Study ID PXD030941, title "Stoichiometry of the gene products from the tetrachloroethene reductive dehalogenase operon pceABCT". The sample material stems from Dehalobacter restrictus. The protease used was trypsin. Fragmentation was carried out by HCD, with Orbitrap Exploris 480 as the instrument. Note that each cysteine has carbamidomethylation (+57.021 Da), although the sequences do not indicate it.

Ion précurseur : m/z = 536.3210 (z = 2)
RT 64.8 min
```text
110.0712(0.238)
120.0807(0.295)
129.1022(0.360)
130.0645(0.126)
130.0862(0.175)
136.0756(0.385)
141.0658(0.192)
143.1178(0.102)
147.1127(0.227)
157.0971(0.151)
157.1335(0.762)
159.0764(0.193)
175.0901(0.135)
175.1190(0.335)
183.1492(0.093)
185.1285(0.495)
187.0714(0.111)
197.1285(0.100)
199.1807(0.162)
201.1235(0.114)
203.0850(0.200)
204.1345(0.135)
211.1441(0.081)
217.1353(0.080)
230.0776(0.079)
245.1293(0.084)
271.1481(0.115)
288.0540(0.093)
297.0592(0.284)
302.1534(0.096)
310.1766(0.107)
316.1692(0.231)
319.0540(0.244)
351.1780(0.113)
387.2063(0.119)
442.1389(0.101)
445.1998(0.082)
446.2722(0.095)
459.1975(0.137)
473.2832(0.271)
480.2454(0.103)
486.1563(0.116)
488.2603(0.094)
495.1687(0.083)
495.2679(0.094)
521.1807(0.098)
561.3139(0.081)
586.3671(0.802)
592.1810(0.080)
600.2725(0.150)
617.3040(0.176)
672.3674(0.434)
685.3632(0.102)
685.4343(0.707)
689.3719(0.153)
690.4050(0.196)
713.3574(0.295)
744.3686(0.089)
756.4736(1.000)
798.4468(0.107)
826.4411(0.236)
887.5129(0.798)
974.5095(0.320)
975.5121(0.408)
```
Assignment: ALMAVINLAR
Confidence: 0.99
Other candidates: none in contention
PTMs: none
Theoretical neutral mass: 1070.6270 Da
Mass error: +0.4 ppm
Intensity explained: 40%
Bonds covered: 6 of 9
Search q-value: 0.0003
Organism: Dehalobacter restrictus
Measured neutral mass: 1070.627 Da
Peak identities: 175.12 y1, 473.28 y4, 586.37 y5, 685.43 y6, 756.47 y7, 887.51 y8, 185.13 b2, 316.17 b3, 387.21 b4, 157.13 a2, 302.15 int MAV
Likely also present: HVNPLQLMPELASR (3+, m/z 535.62): 351.18 b3, 446.27 y4, 561.31 b5, 672.37 y6, 689.37 b6